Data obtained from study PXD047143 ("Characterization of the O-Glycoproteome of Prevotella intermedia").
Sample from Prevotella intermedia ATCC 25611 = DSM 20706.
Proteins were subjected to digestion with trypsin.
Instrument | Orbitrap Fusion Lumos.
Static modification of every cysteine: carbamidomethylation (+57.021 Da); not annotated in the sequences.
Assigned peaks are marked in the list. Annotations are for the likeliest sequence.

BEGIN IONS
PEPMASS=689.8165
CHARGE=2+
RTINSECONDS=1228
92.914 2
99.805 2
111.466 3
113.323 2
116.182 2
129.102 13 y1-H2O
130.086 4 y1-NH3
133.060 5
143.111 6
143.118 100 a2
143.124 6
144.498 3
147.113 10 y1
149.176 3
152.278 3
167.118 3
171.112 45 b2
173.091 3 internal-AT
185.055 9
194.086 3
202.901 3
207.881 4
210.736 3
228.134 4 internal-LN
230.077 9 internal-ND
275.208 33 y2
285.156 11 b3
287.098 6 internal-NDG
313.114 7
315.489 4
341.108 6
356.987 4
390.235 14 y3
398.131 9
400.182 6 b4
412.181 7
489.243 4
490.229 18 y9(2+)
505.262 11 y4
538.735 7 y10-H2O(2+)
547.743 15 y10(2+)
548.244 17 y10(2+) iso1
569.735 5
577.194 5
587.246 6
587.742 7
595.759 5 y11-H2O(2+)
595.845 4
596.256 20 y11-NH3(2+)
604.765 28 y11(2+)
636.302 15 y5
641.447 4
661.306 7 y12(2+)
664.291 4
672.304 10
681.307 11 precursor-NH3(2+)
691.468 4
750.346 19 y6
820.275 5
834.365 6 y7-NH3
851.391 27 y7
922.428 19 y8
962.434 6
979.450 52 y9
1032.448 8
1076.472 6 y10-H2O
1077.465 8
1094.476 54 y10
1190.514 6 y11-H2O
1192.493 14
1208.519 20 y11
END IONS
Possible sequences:
* GLNDGATNMDDKK	0.99
Elemental formula: C54H91N17O23S
Theoretical neutral mass: 1377.6194 Da
Precursor error: -0.7 ppm
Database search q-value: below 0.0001
Observed mass: 1377.618 Da